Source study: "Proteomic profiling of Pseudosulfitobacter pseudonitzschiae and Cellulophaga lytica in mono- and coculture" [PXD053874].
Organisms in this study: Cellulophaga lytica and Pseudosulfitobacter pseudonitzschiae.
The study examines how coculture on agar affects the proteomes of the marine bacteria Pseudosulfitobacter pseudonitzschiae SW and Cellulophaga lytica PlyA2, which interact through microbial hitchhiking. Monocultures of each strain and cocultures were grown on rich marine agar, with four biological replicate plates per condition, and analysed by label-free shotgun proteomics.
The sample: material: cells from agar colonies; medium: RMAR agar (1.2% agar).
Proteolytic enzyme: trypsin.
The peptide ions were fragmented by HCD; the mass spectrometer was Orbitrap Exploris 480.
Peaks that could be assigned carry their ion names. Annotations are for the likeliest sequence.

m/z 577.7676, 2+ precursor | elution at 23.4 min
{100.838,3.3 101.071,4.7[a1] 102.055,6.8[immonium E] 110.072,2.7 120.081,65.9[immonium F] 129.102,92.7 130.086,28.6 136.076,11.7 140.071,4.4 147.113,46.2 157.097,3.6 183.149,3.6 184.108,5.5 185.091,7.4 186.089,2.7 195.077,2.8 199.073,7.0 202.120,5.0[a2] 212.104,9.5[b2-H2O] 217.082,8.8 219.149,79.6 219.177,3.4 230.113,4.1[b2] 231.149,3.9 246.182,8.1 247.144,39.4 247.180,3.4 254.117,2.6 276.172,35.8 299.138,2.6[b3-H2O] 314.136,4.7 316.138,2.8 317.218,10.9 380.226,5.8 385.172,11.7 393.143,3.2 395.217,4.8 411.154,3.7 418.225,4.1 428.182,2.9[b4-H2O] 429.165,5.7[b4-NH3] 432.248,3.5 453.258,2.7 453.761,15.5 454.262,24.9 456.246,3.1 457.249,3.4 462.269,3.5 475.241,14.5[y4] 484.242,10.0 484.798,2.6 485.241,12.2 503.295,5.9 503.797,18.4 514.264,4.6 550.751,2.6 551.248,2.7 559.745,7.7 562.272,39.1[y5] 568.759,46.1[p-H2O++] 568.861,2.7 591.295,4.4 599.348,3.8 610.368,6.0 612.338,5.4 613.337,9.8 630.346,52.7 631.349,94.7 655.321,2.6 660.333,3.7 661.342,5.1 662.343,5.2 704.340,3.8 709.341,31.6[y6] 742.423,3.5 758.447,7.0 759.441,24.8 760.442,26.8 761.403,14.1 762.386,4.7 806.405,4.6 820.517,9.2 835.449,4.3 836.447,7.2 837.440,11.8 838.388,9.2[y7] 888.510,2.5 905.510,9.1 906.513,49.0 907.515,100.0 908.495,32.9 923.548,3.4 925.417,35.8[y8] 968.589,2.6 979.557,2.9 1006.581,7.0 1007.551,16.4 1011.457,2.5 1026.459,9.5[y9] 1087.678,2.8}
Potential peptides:
  QTSEFSGGWR, probability 0.99
PTMs: none | Theoretical neutral mass: 1153.5152 Da | Precursor error: +4.7 ppm | Share of listed intensity explained: 21% | Protein: Probable ATP-binding protein YbiT (Celly_0554, F0RAJ6) | Protein positions: 160-169 | Measured neutral mass: 1153.521 Da
Further peaks fit a co-eluting peptide: FVFKPTDAVK (2+, m/z 576.33): y1 147.113, y2 246.182, b2 247.144, y3 317.218, y4 432.248, y6 630.346, y8 905.510